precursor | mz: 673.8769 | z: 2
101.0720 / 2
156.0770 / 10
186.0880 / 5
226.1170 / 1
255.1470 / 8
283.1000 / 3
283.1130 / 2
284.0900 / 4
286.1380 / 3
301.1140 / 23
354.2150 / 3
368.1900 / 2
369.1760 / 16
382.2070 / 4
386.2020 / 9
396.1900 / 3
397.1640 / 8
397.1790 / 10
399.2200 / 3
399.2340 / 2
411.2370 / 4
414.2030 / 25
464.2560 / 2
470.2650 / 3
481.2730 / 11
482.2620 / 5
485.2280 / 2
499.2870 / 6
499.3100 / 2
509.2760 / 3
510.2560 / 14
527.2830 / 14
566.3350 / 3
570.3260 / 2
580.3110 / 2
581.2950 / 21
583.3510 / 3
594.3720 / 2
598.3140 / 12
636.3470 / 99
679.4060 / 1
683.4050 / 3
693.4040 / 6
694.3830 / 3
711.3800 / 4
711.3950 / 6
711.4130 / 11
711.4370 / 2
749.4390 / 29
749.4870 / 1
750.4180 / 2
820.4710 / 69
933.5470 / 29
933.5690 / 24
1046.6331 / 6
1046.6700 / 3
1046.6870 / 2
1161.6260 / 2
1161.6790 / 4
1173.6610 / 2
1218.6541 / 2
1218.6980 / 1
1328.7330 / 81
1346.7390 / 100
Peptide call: QGDIIALPQGVVH
Est. probability: 99%
Next best: none in contention
PTMs: none
Molecular formula: C60H99N17O18
Share of listed intensity explained: 72%
Bond coverage: 11 of 12
Precursor neutral mass: 1345.739 Da
Cleavage: one end was not made by the enzyme
Order not shown by the fragments: P8-Q9
Identified fragments:
ion	m/z
a1	101.0720
y1	156.0770
b2	186.0880
y2	255.1470
b3-H2O	283.1000
b3-NH3	284.0900
b3	301.1140
y3	354.2150
PQGV internal	382.2070
a4	386.2020
b4-H2O	396.1900
b4-NH3	397.1790
y4	411.2370
b4	414.2030
a5	499.2870
b5-H2O	509.2760
b5-NH3	510.2560
b5	527.2830
a6	570.3260
b6-H2O	580.3110
b6-NH3	581.2950
b6	598.3140
y6	636.3470
b7-H2O	693.4040
b7-NH3	694.3830
b7	711.3950
y7	749.4390
y8	820.4710
y9	933.5470
y10	1046.6331
y11	1161.6790
b12-H2O	1173.6610
y12	1218.6980
precursor	1346.7390

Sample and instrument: The material is from Gossypium hirsutum. Conditions of this sample: material: cottonseed meal protein isolate; treatment: gossypol removal (phosphoric acid in ethanol). The protease here was trypsin. The experiment used TripleTOF 6600 as its mass spectrometer.